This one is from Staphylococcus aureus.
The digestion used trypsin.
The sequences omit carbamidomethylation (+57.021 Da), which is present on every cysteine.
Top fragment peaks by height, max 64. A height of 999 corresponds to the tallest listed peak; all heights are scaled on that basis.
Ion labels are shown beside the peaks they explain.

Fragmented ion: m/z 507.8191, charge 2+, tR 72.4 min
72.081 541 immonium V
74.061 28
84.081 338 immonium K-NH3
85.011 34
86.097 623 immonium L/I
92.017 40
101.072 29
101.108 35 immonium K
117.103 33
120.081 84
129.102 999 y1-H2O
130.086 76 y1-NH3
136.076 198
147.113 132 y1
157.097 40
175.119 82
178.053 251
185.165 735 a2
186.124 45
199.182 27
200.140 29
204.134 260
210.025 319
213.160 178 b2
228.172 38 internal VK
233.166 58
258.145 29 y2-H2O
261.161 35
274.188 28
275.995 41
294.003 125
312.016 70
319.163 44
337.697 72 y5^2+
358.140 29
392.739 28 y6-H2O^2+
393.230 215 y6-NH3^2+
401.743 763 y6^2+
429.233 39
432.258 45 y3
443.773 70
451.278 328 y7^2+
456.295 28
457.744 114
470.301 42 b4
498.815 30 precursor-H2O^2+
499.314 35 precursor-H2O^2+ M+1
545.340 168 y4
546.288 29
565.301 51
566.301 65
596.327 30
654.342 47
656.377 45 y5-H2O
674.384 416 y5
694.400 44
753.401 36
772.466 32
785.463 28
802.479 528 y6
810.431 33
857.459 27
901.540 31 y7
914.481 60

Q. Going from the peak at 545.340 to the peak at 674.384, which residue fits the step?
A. The gap amounts to 129.044; the matching residue is glutamate (E) at residue mass 129.043.

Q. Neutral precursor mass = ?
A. 1013.624 Da = 2 × (m/z − 1.00728).

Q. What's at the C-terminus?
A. Lysine, written K.

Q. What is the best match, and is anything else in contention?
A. LVKELREK
Certainty: secure, 98%

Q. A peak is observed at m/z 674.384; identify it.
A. The ion observed at m/z 674.384 is y5. It represents the last 5 residues (ELREK), charge 1+.

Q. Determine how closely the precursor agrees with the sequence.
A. Theoretical m/z 507.8189; mass error +0.3 ppm.

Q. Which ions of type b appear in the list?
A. b2 and b4.

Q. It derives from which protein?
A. Elongation factor Ts (tsf, A0A5S9C405), residues 8 to 15; number of other genes with the same peptide: 1.